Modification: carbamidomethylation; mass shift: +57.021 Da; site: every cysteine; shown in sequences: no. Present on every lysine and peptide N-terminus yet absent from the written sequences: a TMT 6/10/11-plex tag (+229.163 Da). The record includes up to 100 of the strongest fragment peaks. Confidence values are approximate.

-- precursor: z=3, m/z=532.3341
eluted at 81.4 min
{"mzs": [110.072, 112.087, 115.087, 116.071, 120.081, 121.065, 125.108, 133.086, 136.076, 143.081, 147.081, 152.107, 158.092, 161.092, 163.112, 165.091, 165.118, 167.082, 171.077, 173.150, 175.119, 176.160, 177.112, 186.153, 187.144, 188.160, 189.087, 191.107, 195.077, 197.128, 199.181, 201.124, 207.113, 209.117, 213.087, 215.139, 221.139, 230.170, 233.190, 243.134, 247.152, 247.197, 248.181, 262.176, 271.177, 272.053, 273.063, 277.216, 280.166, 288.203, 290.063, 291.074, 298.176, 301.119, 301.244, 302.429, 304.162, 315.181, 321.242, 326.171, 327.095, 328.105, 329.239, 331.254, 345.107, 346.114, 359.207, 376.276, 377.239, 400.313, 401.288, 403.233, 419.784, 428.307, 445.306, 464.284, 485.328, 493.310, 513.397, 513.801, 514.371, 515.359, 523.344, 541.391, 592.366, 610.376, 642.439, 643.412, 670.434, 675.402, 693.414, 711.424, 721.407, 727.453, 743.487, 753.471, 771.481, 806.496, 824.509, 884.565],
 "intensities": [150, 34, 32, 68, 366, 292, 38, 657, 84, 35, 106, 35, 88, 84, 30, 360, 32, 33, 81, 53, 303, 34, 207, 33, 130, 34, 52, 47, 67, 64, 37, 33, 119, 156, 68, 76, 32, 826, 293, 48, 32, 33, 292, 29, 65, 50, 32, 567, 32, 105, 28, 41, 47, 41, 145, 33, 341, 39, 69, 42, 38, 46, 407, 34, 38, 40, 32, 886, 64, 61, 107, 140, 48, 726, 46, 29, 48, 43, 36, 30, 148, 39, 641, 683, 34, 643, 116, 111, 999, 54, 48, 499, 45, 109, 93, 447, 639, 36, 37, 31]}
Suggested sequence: VVLETLTSFK
Assignment confidence: firm, 99%
Alternatives: none found
Calculated mass: 1593.9747 Da
Matched intensity: 57%
Observed mass: 1593.980 Da
Matched peaks:
  670.434 b4
  376.276 y1
  230.170 cleaved tag
  428.307 b2
  541.391 b3
  610.376 y3
  523.344 y2
  771.481 b5
  711.424 y4
  753.471 b5-H2O
  329.239 b1
  120.081 imm. F
  301.244 a1
  187.144 int(TL-CO)
  642.439 a4
  743.487 a5
  161.092 int(TS-CO)
  171.077 int(TS-H2O)
  215.139 int(TL)
  197.128 int(TL-H2O)
  400.313 a2
  189.087 int(TS)
  693.414 y4-H2O
  243.134 int(LE)
  824.509 y5
  806.496 y5-H2O
  513.397 a3
  592.366 y3-H2O
  884.565 b6
  262.176 y2++

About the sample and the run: Sampled organism(s): Synechococcus elongatus PCC 7942 = FACHB-805. Conditions of this sample: strain: PCC 7942; method: TMT labelling, nanoLC-MS/MS Q Exactive HF-X, HCD DDA; mixed conditions: uninduced, 2 h induced, 4 h induced degron system (3 replicates each). The proteins were cleaved with trypsin.